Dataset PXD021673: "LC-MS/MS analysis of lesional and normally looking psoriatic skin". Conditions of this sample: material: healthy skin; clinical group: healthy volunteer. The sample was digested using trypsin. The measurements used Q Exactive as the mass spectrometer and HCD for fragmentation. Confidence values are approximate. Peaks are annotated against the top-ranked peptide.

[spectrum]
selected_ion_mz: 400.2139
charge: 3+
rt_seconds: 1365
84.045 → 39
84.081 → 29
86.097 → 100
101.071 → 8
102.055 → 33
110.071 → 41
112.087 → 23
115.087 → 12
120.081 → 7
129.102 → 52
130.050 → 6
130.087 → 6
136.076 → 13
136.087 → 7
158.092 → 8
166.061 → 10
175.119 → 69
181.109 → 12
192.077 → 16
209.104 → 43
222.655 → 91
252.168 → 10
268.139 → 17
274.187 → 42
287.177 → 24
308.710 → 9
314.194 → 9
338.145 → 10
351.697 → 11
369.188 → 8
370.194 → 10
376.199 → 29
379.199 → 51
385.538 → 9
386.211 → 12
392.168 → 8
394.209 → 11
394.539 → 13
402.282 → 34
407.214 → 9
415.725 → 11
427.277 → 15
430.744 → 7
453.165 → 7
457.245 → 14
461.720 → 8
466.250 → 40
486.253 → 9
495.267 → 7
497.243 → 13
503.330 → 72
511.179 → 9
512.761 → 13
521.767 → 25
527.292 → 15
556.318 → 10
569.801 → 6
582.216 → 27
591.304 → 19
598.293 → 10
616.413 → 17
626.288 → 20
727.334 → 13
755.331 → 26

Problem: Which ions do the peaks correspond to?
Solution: 175.119 is y1 | 222.655 is y3^2 | 287.177 is y4^2 | 351.697 is y5^2 | 415.725 is y6^2 | 466.250 is y7^2 | 268.139 is b2 | 369.188 is b3 | 497.243 is b4 | 626.288 is b5 | 755.331 is b6 | 512.761 is b8^2 | 158.092 is y1-17 | 314.194 is y2-17 | 427.277 is y3-17 | 556.318 is y4-17 | 407.214 is y6-17^2 | 457.245 is y7-18^2 | 84.045 is a1 | 598.293 is a5 | 727.334 is a6 | 394.209 is precursor-18^3 | 394.539 is precursor-17^3 | 386.211 is int(RTQ) | 86.097 is immonium L/I | 101.071 is immonium Q | 102.055 is immonium E | 112.087 is immonium R-17

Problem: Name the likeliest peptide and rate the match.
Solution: [Gln->pyro-Glu]-QRTQEELRR
Conf.: secure